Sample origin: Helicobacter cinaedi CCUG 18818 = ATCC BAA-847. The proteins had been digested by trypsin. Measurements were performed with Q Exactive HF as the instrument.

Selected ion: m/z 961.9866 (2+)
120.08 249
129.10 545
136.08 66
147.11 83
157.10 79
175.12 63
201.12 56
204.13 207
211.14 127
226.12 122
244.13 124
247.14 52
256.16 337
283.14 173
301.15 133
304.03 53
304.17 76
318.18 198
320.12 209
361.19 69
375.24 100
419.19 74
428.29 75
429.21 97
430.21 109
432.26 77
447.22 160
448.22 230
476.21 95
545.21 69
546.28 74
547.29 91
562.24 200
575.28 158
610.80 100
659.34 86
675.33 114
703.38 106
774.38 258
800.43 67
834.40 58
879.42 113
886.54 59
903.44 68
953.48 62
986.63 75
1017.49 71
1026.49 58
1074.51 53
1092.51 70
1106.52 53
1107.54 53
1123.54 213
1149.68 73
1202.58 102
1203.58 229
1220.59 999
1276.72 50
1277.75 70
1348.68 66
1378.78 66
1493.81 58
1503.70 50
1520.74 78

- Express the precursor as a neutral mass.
  1921.959 Da, where the mass equals 2 times (m/z − 1.00728).

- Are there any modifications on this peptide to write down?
  No reportable modification.

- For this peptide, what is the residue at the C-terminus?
  Lysine (K).

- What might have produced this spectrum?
  VGVFGDKPPFGFIDENGK (99%)

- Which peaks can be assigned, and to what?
  y1 147.11, y2 204.13, y3 318.18, y4 447.22, y5 562.24, y6 675.33, y8 879.42, y9 1026.49, y10 1123.54, y11 1220.59, y11²⁺ 610.80, y12 1348.68, y14 1520.74, y15²⁺ 834.40, b2 157.10, b3 256.16, b6 575.28, b7 703.38, b8 800.43, y3-NH3 301.15, y4-H2O 429.21, y10-NH3 1106.52, y11-H2O 1202.58, y11-NH3 1203.58, y14-NH3 1503.70, y17-H2O²⁺ 903.44, a2 129.10, precursor-NH3²⁺ 953.48, internal DK 244.13, internal VF 247.14, internal GVF 304.17, internal FGD 320.12, internal GVFG 361.19, internal VFGD 419.19, internal FGDK 448.22, immonium F 120.08

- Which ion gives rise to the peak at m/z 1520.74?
  The identity of the m/z 1520.74 peak is y14: the last 14 residues (GDKPPFGFIDENGK), charge 1+.

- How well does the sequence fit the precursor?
  The expected m/z is 961.9860, making the error +0.6 ppm.

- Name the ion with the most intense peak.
  m/z 1220.59 = y11; the last 11 residues (PPFGFIDENGK), charge 1+.